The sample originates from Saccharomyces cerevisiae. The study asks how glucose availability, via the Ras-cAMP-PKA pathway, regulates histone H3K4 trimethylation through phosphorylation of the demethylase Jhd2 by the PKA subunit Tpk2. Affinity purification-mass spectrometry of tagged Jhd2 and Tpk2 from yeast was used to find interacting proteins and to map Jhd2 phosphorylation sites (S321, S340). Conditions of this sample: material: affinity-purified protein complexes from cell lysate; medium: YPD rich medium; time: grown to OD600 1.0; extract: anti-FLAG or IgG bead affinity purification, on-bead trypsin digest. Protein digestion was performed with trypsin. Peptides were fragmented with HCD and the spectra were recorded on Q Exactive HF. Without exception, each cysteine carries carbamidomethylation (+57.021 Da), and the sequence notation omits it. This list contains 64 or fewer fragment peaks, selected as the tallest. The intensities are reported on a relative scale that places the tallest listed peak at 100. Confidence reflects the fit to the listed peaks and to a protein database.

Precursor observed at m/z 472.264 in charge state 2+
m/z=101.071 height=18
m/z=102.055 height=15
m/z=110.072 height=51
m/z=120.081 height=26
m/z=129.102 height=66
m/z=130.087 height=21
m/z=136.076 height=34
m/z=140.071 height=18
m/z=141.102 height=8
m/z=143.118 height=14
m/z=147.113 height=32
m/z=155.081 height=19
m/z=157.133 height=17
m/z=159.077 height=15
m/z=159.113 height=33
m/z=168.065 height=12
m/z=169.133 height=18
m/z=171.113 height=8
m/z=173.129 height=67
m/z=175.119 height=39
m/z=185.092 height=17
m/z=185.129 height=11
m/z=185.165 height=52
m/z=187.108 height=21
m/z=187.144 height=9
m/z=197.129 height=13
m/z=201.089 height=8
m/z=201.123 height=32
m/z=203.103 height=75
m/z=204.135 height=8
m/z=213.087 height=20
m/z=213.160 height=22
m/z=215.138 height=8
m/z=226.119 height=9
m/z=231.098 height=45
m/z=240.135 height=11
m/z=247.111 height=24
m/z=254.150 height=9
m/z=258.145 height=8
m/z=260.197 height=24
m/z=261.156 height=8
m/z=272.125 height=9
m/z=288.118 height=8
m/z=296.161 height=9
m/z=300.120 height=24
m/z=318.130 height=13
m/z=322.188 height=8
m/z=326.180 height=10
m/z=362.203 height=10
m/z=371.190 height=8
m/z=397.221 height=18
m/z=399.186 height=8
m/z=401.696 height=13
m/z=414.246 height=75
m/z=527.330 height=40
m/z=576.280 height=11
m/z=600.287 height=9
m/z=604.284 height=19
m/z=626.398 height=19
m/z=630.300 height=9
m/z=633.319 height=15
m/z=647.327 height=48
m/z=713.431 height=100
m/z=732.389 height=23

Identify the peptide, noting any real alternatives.
* TESVLPAAR [almost certain]

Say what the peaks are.
175.119: y1+
414.246: y4+
527.330: y5+
626.398: y6+
713.431: y7+
231.098: b2+
318.130: b3+
397.221: y4-NH3+
213.087: b2-H2O+
300.120: b3-H2O+
399.186: b4-H2O+
203.103: a2+
240.135: int PAA
102.055: E immonium

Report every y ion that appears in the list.
y1, y4, y5, y6 and y7.

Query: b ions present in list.
b2 and b3.

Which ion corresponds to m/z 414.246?
Peak m/z 414.246 -> y4+: the last 4 residues (PAAR), charge 1+.

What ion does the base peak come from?
m/z 713.431 is assigned as y7+, that is, the last 7 residues (SVLPAAR), charge 1+.